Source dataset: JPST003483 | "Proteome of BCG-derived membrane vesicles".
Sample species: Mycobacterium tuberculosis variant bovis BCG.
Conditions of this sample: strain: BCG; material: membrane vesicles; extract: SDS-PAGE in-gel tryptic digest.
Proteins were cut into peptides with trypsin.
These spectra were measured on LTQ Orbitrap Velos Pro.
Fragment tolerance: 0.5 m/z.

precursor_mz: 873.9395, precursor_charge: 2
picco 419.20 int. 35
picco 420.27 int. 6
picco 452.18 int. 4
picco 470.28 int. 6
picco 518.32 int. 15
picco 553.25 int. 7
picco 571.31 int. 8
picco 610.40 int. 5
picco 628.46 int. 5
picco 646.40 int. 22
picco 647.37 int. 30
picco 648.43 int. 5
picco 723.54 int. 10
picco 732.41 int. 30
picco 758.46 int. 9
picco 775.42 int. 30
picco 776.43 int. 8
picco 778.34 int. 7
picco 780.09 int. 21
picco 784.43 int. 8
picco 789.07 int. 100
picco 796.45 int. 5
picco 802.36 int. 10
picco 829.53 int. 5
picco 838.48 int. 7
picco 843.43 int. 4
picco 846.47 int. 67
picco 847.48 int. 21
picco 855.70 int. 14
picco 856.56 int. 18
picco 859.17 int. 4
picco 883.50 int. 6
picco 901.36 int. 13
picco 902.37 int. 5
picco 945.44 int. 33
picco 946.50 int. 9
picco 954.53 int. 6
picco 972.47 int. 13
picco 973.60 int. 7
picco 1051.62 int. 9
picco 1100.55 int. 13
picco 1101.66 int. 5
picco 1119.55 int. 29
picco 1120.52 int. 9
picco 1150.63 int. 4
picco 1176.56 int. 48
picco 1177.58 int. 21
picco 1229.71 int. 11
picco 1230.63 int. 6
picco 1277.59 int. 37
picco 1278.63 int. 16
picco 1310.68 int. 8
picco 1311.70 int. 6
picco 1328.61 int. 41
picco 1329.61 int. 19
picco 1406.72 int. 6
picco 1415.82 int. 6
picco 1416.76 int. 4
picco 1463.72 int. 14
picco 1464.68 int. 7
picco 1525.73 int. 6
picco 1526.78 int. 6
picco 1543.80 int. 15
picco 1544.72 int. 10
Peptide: AVIGETGC[Propionamide]VAQEVSQGK (probable, 90%)
Mods: propionamide on C8
Formula: C72H123N21O27S
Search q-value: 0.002
Protein: Zinc metalloprotease Rip1 (rip1, P9WHS3)
Protein positions: 133-149
Organism: Mycobacterium tuberculosis
Precursor neutral mass: 1745.864 Da
Order taken from the database: G16-K17
Peaks accounted for: y15^2+ (789.07), y8 (846.47), y11 (1176.56), b13 (1328.61), y12 (1277.59), y4 (419.20), y9 (945.44), y14^2+ (732.41), y6 (647.37), y7 (775.42), y10 (1119.55), y15-H2O^2+ (780.09), y11 M+1 (1177.58), y8 M+1 (847.48), b13 M+1 (1329.61), y12 M+1 (1278.63), b15 (1543.80), y5 (518.32), y14 (1463.72), b9 (901.36), b10 (972.47), b11 (1100.55), b12 (1229.71), y14-H2O^2+ (723.54), b8 (802.36), b15 M+1 (1544.72), y10 M+1 (1120.52), y9 M+1 (946.50), y7-NH3 (758.46), b8-H2O (784.43), b13-H2O (1310.68), y7 M+1 (776.43), b6 (571.31), y16^2+ (838.48), y14 M+1 (1464.68), b10 M+1 (973.60), b6-H2O (553.25), b10-H2O (954.53), b15-H2O (1525.73), b9-H2O (883.50), b5 (470.28), b12 M+1 (1230.63), y4 M+1 (420.27), b14 (1415.82), y13 (1406.72), b7 (628.46), y6 M+1 (648.43), b9 M+1 (902.37), b7-H2O (610.40), b14 M+1 (1416.76), b5-H2O (452.18)